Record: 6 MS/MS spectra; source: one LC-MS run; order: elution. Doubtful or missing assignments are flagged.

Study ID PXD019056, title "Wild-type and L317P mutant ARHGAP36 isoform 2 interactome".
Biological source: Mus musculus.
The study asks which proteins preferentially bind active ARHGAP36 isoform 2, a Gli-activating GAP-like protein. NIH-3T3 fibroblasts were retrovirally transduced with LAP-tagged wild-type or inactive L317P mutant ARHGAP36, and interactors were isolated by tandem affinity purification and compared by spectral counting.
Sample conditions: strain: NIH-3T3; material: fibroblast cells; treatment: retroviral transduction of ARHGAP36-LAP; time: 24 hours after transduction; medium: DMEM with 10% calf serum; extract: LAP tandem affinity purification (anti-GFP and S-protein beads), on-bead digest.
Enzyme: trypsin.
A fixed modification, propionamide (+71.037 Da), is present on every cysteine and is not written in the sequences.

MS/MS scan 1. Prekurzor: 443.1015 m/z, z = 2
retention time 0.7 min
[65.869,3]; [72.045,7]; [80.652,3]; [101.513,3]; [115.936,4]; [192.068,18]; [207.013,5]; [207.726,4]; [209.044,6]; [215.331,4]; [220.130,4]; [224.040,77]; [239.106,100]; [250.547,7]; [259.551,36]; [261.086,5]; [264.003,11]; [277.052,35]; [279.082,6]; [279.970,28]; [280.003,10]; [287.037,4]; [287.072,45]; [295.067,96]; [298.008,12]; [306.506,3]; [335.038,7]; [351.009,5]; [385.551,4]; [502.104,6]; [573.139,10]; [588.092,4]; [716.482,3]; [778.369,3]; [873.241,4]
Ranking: no peptide assigned

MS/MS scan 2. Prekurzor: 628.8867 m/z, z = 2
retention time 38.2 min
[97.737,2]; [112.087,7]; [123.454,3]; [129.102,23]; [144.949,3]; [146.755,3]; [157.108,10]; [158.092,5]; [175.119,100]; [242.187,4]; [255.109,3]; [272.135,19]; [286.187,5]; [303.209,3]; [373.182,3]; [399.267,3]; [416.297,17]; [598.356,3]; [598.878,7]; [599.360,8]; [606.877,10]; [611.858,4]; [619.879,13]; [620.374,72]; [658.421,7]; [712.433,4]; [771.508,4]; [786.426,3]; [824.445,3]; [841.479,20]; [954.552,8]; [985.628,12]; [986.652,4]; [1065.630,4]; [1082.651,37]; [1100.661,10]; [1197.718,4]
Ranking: unknown

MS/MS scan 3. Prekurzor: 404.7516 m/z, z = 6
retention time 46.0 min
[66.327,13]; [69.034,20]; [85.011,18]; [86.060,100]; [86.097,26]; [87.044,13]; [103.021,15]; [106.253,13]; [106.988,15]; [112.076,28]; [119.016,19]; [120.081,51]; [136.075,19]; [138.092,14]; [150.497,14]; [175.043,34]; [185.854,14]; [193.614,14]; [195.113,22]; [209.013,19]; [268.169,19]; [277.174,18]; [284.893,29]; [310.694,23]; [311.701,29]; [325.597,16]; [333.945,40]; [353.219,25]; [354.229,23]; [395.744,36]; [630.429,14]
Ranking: none found

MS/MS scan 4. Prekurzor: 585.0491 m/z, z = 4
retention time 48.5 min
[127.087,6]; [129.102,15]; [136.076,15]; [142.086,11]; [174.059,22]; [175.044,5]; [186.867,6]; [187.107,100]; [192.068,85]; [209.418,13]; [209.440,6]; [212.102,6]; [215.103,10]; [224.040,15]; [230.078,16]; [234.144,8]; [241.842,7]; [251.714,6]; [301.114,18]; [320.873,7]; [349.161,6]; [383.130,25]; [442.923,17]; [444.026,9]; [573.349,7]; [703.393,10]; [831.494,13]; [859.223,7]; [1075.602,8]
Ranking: unknown

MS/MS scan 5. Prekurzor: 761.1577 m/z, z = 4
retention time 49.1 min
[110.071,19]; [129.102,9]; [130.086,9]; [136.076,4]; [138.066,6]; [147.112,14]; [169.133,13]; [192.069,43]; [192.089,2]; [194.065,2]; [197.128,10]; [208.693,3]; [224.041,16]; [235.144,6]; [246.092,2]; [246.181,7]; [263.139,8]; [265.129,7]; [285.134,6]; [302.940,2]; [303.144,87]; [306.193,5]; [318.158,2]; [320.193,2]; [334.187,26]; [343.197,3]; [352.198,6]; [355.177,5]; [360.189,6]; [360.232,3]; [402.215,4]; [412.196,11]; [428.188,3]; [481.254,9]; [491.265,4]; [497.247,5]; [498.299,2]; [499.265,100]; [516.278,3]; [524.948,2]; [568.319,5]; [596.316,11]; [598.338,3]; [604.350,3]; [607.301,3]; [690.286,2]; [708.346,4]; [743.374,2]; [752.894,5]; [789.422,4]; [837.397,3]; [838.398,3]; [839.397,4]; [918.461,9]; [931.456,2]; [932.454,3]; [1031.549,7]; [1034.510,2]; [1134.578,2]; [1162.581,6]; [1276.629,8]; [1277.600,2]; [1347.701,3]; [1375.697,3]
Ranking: unassigned
Part of the spectrum fits: LLRDYQELMNVK (2+, m/z 761.41): y1+ 147.112, y2+ 246.181, y4+ 491.265, y5+ 604.350, b6+ 789.422, b8+ 1031.549, b10+ 1276.629, b11+ 1375.697

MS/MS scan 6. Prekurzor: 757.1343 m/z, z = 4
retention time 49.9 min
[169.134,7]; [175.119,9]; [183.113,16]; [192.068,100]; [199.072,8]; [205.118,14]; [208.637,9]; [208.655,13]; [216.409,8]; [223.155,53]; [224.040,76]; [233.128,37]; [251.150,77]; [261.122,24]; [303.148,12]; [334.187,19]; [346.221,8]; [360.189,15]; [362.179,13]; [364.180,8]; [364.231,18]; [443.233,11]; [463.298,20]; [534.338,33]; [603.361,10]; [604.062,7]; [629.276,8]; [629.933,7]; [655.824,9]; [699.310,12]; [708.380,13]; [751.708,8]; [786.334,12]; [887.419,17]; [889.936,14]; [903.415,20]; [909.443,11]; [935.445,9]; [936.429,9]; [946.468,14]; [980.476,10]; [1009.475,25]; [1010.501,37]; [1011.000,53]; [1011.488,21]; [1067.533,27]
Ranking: unassigned